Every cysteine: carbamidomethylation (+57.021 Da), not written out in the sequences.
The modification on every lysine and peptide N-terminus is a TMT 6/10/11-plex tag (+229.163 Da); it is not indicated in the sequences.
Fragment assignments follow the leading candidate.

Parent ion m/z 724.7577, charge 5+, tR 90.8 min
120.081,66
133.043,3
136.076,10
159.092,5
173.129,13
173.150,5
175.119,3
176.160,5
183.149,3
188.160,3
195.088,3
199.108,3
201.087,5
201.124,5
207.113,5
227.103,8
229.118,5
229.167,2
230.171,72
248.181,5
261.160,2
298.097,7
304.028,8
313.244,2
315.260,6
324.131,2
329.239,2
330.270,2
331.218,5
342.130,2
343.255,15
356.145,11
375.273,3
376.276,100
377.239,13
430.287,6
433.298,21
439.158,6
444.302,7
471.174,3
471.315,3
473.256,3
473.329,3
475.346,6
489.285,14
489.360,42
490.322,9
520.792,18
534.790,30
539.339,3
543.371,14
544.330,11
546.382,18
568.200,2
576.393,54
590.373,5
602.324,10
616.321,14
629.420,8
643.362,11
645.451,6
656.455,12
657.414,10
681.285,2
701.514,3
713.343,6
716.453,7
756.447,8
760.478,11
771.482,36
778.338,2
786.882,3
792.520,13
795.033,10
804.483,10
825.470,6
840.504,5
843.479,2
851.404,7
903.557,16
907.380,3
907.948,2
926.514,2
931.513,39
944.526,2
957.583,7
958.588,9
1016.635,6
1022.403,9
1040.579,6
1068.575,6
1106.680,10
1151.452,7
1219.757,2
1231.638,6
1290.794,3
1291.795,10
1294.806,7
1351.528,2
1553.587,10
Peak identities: y1 at 376.276, cleaved tag at 230.171, immonium F at 120.081, y3 at 576.393, y2 at 489.360, b6 at 931.513, b5 at 771.482, b7^2 at 534.790, b3 at 543.371, b8^2 at 616.321, int SI-28 at 173.129, b4 at 656.455, immonium Y at 136.076, int PE at 227.103, b2 at 444.302, int CH at 298.097, b12^2 at 851.404, int GHED at 439.158, b16^3 at 713.343, b7 at 1068.575, b8 at 1231.638, a7 at 1040.579, int EA at 201.087, int SI at 201.124, int LD at 229.118, b1 at 331.218, int PE-28 at 199.108, int PEDE at 471.174, immonium C(cam) at 133.043, int GH at 195.088, b11^2 at 786.882, int IF at 261.160, int PED at 342.130, b13^2 at 907.948, int GHE at 324.131
Shortlist:
  TLVLDCHYPEDEIGHEDEAESDIFSIK: 0.99
Molecular formula: C153[13C]8H245N35[15N]2O55S
Calculated mass: 3618.7442 Da
Explained intensity: 57%
From protein: Complement component 1 Q subcomponent-binding protein, mitochondrial (C1qbp, O35658)
Protein positions: 177-203
Organism: Mus musculus
Order not shown by the fragments: P9-D11, G14-E16, D17-F24
Probable second peptide in the scan: LSNIFVIGK, charge 2, m/z 724.96; its peaks: b2 at 430.287, y2 at 433.298, b3 at 544.330, y3 at 546.382, y4 at 645.451, b4 at 657.414, y5 at 792.520, b5 at 804.483, b6 at 903.557, b7 at 1016.635, y8 at 1106.680

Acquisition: Sample origin: Mus musculus. Sample details: material: liver. For digestion, trypsin was used. The instrument was Q Exactive HF.